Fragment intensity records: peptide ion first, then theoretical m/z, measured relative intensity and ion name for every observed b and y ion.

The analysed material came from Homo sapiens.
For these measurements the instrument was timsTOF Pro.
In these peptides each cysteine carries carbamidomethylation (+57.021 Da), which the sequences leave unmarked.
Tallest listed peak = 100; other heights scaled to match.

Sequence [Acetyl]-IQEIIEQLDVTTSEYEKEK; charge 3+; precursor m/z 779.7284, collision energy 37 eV
[267.150, 44] y4^2
[284.160, 26] b2
[404.250, 32] y3
[413.203, 100] b3
[507.243, 75] y8^2
[526.287, 78] b4
[533.293, 12] y4
[557.767, 47] y9^2
[607.301, 36] y10^2
[639.371, 50] b5
[664.814, 7] y11^2
[696.356, 43] y5
[721.357, 40] y12^2
[768.414, 45] b6
[785.386, 50] y13^2
[825.399, 46] y6
[849.907, 77] y14^2
[896.472, 33] b7
[906.449, 51] y15^2
[912.431, 42] y7
[962.991, 53] y16^2
[1009.556, 7] b8
[1013.479, 34] y8
[1027.512, 44] y17^2
[1031.515, 19] b17^2
[1091.542, 23] y18^2
[1114.526, 32] y9
[1124.583, 18] b9
[1213.595, 54] y10
[1328.622, 33] y11

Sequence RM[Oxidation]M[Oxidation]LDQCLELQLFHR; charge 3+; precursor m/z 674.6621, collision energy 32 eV
[286.669, 37] y4^2
[304.144, 35] b2
[312.178, 71] y2
[340.149, 40] b5^2
[350.698, 6] y5^2
[404.178, 50] b6^2
[407.240, 19] y6^2
[451.179, 66] b3
[459.246, 68] y3
[471.761, 31] y7^2
[484.193, 41] b7^2
[528.303, 33] y8^2
[540.735, 34] b8^2
[564.263, 62] b4
[572.330, 100] y4
[605.257, 46] b9^2
[608.319, 29] y9^2
[661.799, 11] b10^2
[672.348, 12] y10^2
[679.290, 43] b5
[700.389, 61] y5
[782.370, 29] b12^2
[786.404, 36] y12^2
[807.349, 27] b6
[813.473, 49] y6
[942.516, 51] y7
[967.379, 40] b7
[1055.600, 47] y8
[1080.464, 23] b8
[1209.506, 32] b9
[1215.630, 20] y9
[1450.649, 26] b11

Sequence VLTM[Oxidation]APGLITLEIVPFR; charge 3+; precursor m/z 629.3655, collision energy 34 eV
[259.658, 21] y4^2
[314.207, 23] b3
[322.187, 29] y2
[419.240, 100] y3
[461.243, 11] b4
[518.309, 100] y4
[532.280, 56] b5
[629.333, 26] b6
[629.382, 23] y11^2
[631.393, 85] y5
[686.354, 63] b7
[760.435, 93] y6
[799.438, 30] b8
[873.519, 57] y7
[912.522, 13] b9
[974.567, 35] y8
[1013.570, 24] b10
[1087.651, 18] y9
[1255.697, 19] b12

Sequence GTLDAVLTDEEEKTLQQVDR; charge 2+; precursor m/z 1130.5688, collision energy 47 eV
[290.146, 76] y2
[387.187, 66] b4
[458.225, 49] b5
[517.273, 28] y4
[557.293, 100] b6
[645.331, 66] y5
[670.377, 76] b7
[758.416, 13] y6
[771.425, 47] b8
[859.463, 66] y7
[987.558, 26] y8
[1245.643, 14] y10

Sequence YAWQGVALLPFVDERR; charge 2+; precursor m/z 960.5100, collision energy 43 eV
[331.220, 100] y2
[421.187, 75] b3
[460.263, 74] y3
[549.246, 76] b4
[606.267, 12] b5
[705.336, 11] b6
[776.373, 52] b7
[889.457, 43] b8
[918.479, 52] y7
[1002.541, 27] b9
[1144.647, 30] y9
[1215.684, 69] y10

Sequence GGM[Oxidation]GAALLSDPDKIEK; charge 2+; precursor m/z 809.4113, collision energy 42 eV
[319.107, 65] b4
[389.239, 23] y3
[390.144, 72] b5
[461.181, 31] b6
[517.334, 52] y4
[574.265, 71] b7
[729.414, 46] y6
[774.381, 15] b9
[844.441, 8] y7
[889.408, 15] b10
[931.473, 34] y8
[1044.557, 100] y9
[1157.641, 18] y10
[1228.678, 33] y11

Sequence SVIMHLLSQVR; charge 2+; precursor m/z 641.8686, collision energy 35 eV
[402.246, 54] y3
[489.278, 100] y4
[568.291, 89] b5
[602.362, 90] y5
[681.375, 30] b6
[715.446, 45] y6
[852.505, 52] y7
[983.545, 75] y8

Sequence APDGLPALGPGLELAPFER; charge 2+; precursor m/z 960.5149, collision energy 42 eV
[341.146, 83] b4
[454.230, 100] b5
[548.283, 49] y4
[551.282, 83] b6
[619.320, 64] y5
[622.320, 82] b7
[732.404, 47] y6
[735.404, 72] b8
[792.425, 55] b9
[861.446, 43] y7
[974.531, 58] y8
[1031.552, 13] y9
[1059.583, 44] b12
[1128.605, 24] y10
[1185.626, 70] y11
[1188.626, 32] b13
[1298.710, 12] y12
[1372.747, 22] b15
[1466.800, 26] y14

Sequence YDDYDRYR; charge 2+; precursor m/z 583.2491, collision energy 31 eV
[279.098, 50] b2
[338.182, 81] y2
[394.124, 60] b3
[494.283, 64] y3
[557.188, 100] b4
[609.310, 33] y4
[672.215, 25] b5
[887.401, 75] y6
[991.379, 49] b7